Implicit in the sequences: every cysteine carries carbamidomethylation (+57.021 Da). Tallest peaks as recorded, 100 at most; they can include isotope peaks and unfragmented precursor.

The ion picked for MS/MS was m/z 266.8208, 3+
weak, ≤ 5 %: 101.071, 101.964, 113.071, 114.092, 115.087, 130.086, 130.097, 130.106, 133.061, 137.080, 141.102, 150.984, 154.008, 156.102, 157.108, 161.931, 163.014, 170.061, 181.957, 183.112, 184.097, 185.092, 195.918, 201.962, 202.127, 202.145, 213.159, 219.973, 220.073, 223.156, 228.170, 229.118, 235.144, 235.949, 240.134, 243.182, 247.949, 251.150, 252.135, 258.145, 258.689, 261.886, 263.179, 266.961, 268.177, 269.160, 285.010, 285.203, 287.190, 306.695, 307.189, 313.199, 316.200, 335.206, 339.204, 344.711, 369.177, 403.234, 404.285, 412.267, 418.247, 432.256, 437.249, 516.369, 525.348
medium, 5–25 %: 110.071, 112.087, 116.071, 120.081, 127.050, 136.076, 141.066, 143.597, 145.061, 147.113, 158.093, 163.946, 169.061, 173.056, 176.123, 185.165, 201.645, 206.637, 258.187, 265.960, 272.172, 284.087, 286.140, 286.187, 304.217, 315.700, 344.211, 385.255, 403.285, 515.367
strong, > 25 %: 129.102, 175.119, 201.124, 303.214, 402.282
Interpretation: (-17.03)-QGDIVKR
Chance of being right: 99%
PTMs: cyclisation to pyroglutamate on the N-terminus
Theoretical neutral mass: 797.4396 Da
Error: +1.3 ppm
Intensity explained: 67%
Bond coverage: 6 of 6
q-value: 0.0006
Order not fixed by the main ion series: none
Fragment ions:
mz,ion
101.07,Imm-Q
112.09,Imm-R-NH3
141.07,a_2
143.60,y_2-NH3 2+
145.06,internal GD-CO
157.11,y_1-H2O
158.09,y_1-NH3
169.06,b_2
173.06,internal GD
175.12,y_1
176.12,y_1 isotope
185.17,internal IV-CO
201.12,internal DI-CO
201.65,y_3 2+
202.13,internal DI-CO isotope
202.15,y_3 2+ isotope
213.16,internal IV
228.17,internal VK
229.12,internal DI
258.19,y_4 2+
258.69,y_4 2+ isotope
284.09,b_3
285.20,y_2-H2O
286.14,internal GDI
286.19,y_2-NH3
287.19,y_2-NH3 isotope
303.21,y_2
304.22,y_2 isotope
306.70,y_5-H2O 2+
307.19,y_5-NH3 2+
315.70,y_5 2+
316.20,y_5 2+ isotope
335.21,y_6-H2O 2+
344.21,y_6 2+
344.71,y_6 2+ isotope
385.26,y_3-NH3
402.28,y_3
403.29,y_3 isotope
404.29,y_3 2nd isotope
515.37,y_4
516.37,y_4 isotope

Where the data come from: Peptides were produced with trypsin as the protease. Mass spectrometer: Q Exactive Plus. Fragmentation method: HCD.